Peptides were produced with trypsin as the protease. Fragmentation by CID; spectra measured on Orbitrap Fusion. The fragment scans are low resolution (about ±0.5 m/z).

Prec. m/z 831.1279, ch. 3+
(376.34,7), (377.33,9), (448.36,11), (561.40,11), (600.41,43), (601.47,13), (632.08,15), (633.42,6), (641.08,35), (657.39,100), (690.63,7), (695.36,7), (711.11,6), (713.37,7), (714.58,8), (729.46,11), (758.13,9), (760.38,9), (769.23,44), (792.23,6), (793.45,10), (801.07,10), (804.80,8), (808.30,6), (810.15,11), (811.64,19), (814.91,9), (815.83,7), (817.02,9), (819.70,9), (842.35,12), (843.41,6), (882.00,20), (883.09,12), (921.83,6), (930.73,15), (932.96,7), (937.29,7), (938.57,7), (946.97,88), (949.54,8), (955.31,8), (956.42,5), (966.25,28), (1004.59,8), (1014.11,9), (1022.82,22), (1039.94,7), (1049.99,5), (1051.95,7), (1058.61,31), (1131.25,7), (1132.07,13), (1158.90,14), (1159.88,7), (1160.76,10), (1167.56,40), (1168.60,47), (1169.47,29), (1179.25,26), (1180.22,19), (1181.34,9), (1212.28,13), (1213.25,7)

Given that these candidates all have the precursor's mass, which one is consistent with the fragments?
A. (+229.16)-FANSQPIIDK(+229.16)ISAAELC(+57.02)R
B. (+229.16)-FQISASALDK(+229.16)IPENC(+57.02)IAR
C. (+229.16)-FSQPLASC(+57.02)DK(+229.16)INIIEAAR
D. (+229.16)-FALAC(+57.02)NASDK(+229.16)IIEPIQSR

D = (+229.16)-FALAC(+57.02)NASDK(+229.16)IIEPIQSR. b and y ion matches: 6 for A, 7 for B, 4 for C and 22 for D.

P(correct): 0.99
Explained peaks: [(600.41, "y5"), (729.46, "y6"), (842.35, "y7"), (955.31, "y8"), (657.39, "y9^2"), (714.58, "y10^2"), (758.13, "y11^2"), (793.45, "y12^2"), (930.73, "y14^2"), (966.25, "y15^2"), (1022.82, "y16^2"), (377.33, "b1"), (448.36, "b2"), (561.40, "b3"), (792.23, "b5"), (769.23, "b10^2"), (882.00, "b12^2"), (946.97, "b13^2"), (1158.90, "b17^2"), (601.47, "y5 M+1"), (843.41, "y7 M+1"), (956.42, "y8 M+1")]